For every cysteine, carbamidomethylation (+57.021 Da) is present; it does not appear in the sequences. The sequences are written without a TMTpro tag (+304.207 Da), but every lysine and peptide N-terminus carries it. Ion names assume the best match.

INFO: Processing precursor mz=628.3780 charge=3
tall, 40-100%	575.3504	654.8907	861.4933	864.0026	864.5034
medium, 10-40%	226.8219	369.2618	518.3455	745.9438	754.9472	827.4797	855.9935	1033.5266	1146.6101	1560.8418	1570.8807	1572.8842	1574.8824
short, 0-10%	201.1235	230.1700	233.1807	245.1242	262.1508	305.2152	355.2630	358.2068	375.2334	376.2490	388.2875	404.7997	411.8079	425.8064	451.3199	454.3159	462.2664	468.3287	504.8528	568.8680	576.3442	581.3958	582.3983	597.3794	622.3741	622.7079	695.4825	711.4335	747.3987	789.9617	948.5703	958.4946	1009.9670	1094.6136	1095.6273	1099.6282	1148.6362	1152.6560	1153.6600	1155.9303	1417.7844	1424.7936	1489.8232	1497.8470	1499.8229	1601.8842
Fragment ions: y2 +SR at 262.1508 | y3 +L at 375.2334 | y4 +S at 462.2664 | y5 +I at 575.3504 | y7 +GD at 747.3987 | y10 +GQT at 1033.5266 | y11 +L at 1146.6101 | b1(2+) +K at 369.2618 | b2(2+) +L at 425.8064 | b3(2+) +G at 454.3159 | b4(2+) +Q at 518.3455 | b5(2+) +T at 568.8680 | b6(2+) +G at 597.3794 | b7(2+) +D at 654.8907 | b8(2+) +I at 711.4335 | b9(2+) +S at 754.9472 | y2-17 at 245.1242 | y3-17 at 358.2068 | y9-18 at 958.4946 | b9-18(2+) at 745.9438 | parent-18(3+) at 622.3741 | parent-17(3+) at 622.7079 | tag ion at 305.2152
Possible peptides:
#1 KLGQTGDISLSR (0.99)
Mods: only the fixed ones | Molecular formula: C69[13C]14H145N19[15N]4O25 | Precursor error: -0.6 ppm | Share of listed intensity explained: 34% | Cleavages seen: 10 of 11 | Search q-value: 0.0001 | Source protein: Poxvirus G6 (Bd3605, Q6MHE4) | Protein's organism: Bdellovibrio bacteriovorus | Order taken from the database: S11-R12

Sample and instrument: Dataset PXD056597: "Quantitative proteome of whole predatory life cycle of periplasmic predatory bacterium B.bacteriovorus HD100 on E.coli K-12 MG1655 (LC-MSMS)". The sample comes from Bdellovibrio bacteriovorus HD100. Conditions of this sample: strain: HD100 and K-12 MG1655; material: cell pellet; genotype: wild type; medium: Ca/HEPES buffer. The peptides come from proteins digested with trypsin. The spectra were recorded on Orbitrap Fusion Lumos.